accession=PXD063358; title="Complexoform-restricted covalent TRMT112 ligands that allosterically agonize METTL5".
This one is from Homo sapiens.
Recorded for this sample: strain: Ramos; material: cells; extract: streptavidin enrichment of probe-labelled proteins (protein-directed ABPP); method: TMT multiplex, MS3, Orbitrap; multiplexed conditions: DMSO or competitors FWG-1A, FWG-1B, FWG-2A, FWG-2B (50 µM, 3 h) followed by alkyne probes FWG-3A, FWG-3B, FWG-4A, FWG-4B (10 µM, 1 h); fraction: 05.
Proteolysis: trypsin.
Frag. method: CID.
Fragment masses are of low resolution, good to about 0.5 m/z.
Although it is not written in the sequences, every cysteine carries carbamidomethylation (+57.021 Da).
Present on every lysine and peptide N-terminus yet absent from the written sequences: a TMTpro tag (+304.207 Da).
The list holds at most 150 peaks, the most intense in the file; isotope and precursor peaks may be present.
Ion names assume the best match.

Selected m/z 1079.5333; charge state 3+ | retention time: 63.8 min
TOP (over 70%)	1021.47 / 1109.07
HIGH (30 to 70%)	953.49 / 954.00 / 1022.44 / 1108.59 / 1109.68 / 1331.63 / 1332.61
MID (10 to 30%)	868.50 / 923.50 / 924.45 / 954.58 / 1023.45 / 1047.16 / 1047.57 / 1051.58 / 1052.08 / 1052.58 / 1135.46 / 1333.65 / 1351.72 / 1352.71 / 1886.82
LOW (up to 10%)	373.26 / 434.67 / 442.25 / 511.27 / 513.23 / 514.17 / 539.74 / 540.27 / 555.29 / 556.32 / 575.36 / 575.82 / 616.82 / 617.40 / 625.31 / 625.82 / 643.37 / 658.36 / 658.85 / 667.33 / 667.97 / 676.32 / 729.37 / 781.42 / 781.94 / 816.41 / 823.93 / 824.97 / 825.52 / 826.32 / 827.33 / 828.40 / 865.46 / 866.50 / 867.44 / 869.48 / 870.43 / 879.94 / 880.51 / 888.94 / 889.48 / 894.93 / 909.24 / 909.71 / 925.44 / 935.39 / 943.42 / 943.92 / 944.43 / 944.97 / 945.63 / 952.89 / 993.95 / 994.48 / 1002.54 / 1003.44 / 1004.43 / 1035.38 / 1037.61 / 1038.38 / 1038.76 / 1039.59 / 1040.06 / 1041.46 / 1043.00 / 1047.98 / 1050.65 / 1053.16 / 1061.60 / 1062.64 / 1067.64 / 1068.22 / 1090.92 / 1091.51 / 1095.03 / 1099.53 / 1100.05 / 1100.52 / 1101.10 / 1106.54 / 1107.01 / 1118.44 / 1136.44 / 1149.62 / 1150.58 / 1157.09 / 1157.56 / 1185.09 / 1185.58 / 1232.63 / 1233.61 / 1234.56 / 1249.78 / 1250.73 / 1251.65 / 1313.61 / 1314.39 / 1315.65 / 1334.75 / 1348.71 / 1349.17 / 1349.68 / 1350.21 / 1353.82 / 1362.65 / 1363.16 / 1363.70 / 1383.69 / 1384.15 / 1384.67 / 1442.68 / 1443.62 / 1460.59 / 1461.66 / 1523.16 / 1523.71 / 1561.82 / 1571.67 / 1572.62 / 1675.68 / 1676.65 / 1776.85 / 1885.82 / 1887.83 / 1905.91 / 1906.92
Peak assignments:
373.26	y3 +PTR
540.27	y4 +S[Phospho]
827.33	y7 +SEA
924.45	y8 +P
1021.47	y9 +P
1135.46	y10 +N
1331.63	y12 +PV
1460.59	y13 +E
1675.68	y15 +SQ
1885.82	y17 +PL
943.42	y17^2
993.95	y18^2 +T
1185.09	y22^2
556.32	b3 +HGG
643.37	b4 +S
868.50	b6 +PQ
1149.62	b9 +PLA
1250.73	b10 +T
1351.72	b11 +T
1561.82	b13 +PL
954.00	b16^2 +SQE
1051.58	b18^2 +PV
1109.07	b19^2 +N
1157.09	b20^2 +P
513.23	y5-H3PO4
729.37	y7-H3PO4
923.50	y9-H3PO4
1003.44	y9-H2O
1037.61	y10-H3PO4
1118.44	y10-NH3
1233.61	y12-H3PO4
1362.65	y13-H3PO4
1442.68	y13-H2O
1061.60	b8-NH3
1383.69	b25-H3PO4^2
1100.05	b19-H2O^2 or b19-NH3^2
1047.16	parent-H3PO4^3
514.17	y5-H3PO4+i
828.40	y7+i
869.48	b6+i
925.44	y8+i
1022.44	y9+i
1136.44	y10+i
1150.58	b9+i
1251.65	b10+i
1332.61	y12+i
1352.71	b11+i
1461.66	y13+i
1676.65	y15+i
1886.82	y17+i
Top candidate: HGGSPQPLATTPLSQEPVNPPSEAS[Phospho]PTR (90%) / HGGSPQPLATTPLSQEPVNPPSEASPT[Phospho]R (5%)
The fragments leave the site open.
Modifications: phosphorylation on S25; Calculated monoisotopic mass: 3235.5835 Da; Share of listed intensity explained: 52%; Bonds covered: 15 of 27; Source protein: Serine/arginine repetitive matrix protein 2 (SRRM2, Q9UQ35); Taxon: Homo sapiens; Precursor neutral mass: 3235.578 Da; Order taken from the database: H1-G3, P5-Q6, P7-A9, P12-L13, S14-Q15, P17-V18, S22-A24, P26-R28